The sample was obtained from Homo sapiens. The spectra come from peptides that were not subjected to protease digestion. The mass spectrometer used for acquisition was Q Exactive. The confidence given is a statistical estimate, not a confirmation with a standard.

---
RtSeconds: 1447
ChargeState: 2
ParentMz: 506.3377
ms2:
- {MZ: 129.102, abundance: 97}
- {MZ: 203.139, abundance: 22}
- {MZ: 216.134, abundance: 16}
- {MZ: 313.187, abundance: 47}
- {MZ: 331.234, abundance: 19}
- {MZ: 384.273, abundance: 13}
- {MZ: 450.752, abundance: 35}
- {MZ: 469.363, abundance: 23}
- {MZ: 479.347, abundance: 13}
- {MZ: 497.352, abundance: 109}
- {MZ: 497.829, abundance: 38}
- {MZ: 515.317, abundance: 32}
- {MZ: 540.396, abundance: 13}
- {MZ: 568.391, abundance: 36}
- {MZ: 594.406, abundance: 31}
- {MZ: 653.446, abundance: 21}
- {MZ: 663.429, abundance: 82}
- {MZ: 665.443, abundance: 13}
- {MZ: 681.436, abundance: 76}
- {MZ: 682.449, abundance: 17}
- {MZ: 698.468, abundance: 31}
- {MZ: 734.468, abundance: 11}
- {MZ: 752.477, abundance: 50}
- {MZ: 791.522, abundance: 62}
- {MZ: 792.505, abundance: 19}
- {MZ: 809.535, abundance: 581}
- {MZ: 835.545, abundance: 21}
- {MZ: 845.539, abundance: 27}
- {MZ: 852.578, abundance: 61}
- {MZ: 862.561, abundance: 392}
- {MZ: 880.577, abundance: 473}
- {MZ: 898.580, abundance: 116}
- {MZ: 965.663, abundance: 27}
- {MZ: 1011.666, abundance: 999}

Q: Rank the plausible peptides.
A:
* RVKLPSKAL, confident, 99%

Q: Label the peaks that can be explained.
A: [(203.14, "y2 +AL"), (331.23, "y3 +K"), (515.32, "y5 +PS"), (384.27, "b3 +RVK"), (497.35, "b4 +L"), (594.41, "b5 +P"), (681.44, "b6 +S"), (809.54, "b7 +K"), (880.58, "b8 +A"), (479.35, "b4-18"), (663.43, "b6-18"), (791.52, "b7-18"), (792.51, "b7-17"), (862.56, "b8-18"), (469.36, "a4"), (653.45, "a6"), (852.58, "a8"), (497.83, "parent-17(2+)"), (1011.67, "parent"), (216.13, "int(SK)"), (313.19, "int(PSK)")]

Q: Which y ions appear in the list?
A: y2, y3 and y5.

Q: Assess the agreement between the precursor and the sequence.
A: Calculation gives m/z 506.3373, hence an error of +0.8 ppm.

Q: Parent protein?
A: Striatin-4 (STRN4, Q9NRL3), residues 291 to 299.

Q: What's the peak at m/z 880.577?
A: m/z 880.577 is labelled b8, which refers to the first 8 residues (RVKLPSKA), charge 1+.